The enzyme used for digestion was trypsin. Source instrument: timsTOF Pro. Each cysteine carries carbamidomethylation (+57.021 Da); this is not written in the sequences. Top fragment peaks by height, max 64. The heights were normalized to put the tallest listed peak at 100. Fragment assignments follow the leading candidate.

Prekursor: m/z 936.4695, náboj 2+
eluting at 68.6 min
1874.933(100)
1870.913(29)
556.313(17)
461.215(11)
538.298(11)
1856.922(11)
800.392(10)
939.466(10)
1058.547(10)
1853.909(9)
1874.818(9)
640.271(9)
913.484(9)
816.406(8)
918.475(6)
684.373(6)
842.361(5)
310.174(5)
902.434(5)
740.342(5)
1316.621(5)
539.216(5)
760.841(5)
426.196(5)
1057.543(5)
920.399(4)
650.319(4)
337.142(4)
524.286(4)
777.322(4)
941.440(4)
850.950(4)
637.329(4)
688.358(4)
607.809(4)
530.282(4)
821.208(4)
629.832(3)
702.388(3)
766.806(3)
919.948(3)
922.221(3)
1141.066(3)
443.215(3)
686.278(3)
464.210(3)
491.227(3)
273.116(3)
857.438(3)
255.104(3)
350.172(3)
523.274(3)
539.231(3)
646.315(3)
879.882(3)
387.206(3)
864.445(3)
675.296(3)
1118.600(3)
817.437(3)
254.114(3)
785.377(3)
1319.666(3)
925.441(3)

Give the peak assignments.
255.104  b3-H2O
273.116  b3
310.174  y2
426.196  b5-NH3
491.227  internal YNNV
538.298  b6-H2O
556.313  b6
637.329  y5
684.373  b7
800.392  y6
864.445  y15++
902.434  b9
913.484  y7
941.440  b10-H2O
1057.543  y9
1316.621  y11

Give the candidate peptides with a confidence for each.
GSQIGLQMSGIYNNVYK [confident, 99%]

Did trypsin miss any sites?
Count: 0.

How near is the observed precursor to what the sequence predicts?
The theoretical m/z is 936.4696, which gives an error of -0.2 ppm.

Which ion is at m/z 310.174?
Assignment for m/z 310.174: y2, i.e. the last 2 residues (YK), charge 1+.